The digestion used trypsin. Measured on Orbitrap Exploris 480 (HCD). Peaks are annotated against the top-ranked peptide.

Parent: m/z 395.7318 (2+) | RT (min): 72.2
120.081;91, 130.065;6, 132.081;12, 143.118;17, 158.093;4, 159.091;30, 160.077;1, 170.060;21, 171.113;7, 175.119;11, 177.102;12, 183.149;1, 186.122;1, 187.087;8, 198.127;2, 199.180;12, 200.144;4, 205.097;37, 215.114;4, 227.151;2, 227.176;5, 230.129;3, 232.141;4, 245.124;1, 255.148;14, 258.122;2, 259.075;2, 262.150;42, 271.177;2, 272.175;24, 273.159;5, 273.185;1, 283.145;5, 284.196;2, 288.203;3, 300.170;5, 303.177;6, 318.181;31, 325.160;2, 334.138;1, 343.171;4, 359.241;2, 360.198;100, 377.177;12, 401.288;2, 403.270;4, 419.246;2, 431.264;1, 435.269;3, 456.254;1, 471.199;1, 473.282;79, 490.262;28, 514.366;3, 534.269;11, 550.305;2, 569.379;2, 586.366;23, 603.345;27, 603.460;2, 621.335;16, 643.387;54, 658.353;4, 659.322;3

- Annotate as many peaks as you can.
  m/z 175.119: y1+ +R
m/z 232.141: y2+ +G
m/z 303.177: y3+ +A
m/z 360.198: y4+ +G
m/z 473.282: y5+ +L
m/z 586.366: y6+ +L
m/z 643.387: y7+ +G
m/z 205.097: b2+ +FG
m/z 318.181: b3+ +L
m/z 431.264: b4+ +L
m/z 158.093: y1-NH3+
m/z 215.114: y2-NH3+
m/z 343.171: y4-NH3+
m/z 456.254: y5-NH3+
m/z 187.087: b2-H2O+
m/z 300.170: b3-H2O+
m/z 177.102: a2+
m/z 403.270: a4+
m/z 143.118: int. GL-CO
m/z 171.113: int. GL
m/z 199.180: int. LL-CO
m/z 227.176: int. LL
m/z 284.196: int. GLL
m/z 120.081: immonium F

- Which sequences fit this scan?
  FGLLGAGR
Certainty: 90%
Alternative assignments: FGLIGAGR, probability 10%
These differ only by I and L, which have the same mass.

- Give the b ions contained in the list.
  b2, b3 and b4.